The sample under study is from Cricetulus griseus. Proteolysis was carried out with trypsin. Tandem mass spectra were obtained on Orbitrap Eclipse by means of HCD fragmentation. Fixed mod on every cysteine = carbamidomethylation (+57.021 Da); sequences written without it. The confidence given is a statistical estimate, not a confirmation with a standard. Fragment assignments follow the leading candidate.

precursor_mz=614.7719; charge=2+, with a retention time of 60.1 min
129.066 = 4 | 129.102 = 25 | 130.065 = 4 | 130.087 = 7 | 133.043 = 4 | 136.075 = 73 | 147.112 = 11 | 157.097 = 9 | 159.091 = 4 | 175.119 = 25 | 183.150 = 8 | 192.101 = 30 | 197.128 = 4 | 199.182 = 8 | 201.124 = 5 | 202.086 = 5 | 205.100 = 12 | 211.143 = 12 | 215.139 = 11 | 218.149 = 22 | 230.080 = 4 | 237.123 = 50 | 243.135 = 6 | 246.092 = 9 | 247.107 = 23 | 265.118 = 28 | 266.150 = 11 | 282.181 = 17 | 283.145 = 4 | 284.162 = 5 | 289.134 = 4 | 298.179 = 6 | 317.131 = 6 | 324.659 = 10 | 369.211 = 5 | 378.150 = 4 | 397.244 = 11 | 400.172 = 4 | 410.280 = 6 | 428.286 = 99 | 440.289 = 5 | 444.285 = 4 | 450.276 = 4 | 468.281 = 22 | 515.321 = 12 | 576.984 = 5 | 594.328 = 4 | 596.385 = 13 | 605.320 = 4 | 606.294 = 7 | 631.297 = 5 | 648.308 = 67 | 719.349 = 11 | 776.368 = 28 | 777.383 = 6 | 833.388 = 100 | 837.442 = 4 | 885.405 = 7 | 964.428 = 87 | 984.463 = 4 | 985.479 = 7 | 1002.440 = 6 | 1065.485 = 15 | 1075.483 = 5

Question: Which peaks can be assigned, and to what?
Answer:
175.119  y1 +R
648.308  y5
324.659  y5(2+)
719.349  y6 +A
776.368  y7 +G
833.388  y8 +G
964.428  y9 +M
1065.485  y10 +T
265.118  b2 +YT
247.107  b2-H2O
378.150  b3-H2O
237.123  a2
129.066  internal-GA
246.092  internal-MGG
136.075  immonium Y

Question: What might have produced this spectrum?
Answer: {"YTMGGAPNFDR": 0.99}